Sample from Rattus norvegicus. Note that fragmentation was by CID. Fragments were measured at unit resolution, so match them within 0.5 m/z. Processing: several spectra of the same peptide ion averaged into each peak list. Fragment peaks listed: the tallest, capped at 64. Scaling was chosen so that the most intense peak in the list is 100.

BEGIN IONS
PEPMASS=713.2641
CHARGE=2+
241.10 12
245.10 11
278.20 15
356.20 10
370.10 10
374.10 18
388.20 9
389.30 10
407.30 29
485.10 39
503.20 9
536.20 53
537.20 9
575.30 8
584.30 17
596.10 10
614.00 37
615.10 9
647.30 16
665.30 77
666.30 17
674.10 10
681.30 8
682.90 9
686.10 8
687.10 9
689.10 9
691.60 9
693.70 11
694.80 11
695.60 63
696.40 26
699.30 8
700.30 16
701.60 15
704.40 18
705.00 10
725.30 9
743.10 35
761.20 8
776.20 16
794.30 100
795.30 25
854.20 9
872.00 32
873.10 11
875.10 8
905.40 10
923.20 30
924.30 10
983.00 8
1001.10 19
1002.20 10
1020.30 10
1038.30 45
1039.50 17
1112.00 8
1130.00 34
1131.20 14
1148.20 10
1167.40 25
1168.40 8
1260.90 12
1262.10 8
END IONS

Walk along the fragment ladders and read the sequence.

The precursor's neutral mass is 1424.514 Da, given m/z 713.2641 and charge 2+.

The y ladder begins at 19.018 (water plus a proton) and is read from the C-terminus:
y2 278.20: +259.18 = a gap that fits C + R, or K/Q + M (order open)
y3 407.30: +129.10 = E
y4 536.20: +128.90 = E
y5 665.30: +129.10 = E
y6 794.30: +129.00 = E
y7 923.20: +128.90 = E
y8 1038.30: +115.10 = D
y9 1167.40: +129.10 = E
From: last y ion; to: whole peptide (MH+); difference: 258.12 = maybe E + E

b series (read from the N-terminus; start 1.007, a proton):
b? 388.20: +387.19 = a gap, left open
b? 503.20: +115.00 = D
b? 761.20: +258.00 = maybe E + E
b? 1148.20: +387.00 = a gap, left open
Last b ion to MH+ minus water: 259.31 = a gap that fits C + R, or K/Q + M (order open)

Putting the steps together: [258.12]EDEEEEE[259.18]. This is not a full sequence.

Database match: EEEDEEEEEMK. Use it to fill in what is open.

EE accounts for the 258.12 gap (calc. 258.085).
MK accounts for the 259.18 gap (calc. 259.135).
Peptide mass: 1424.514 Da (calculated).

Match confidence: very strong
Peak annotations: 241.10 b2-H2O, 278.20 y2, 370.10 b3-H2O, 388.20 b3, 407.30 y3, 485.10 b4-H2O, 503.20 b4, 536.20 y4, 537.20 y4 iso1, 584.30 y9++, 647.30 y5-H2O, 665.30 y5, 666.30 y5 iso1, 704.40 precursor-H2O++, 743.10 b6-H2O, 761.20 b6, 776.20 y6-H2O, 794.30 y6, 795.30 y6 iso1, 905.40 y7-H2O, 923.20 y7, 924.30 y7 iso1, 1020.30 y8-H2O, 1038.30 y8, 1039.50 y8 iso1, 1148.20 b9, 1167.40 y9, 1168.40 y9 iso1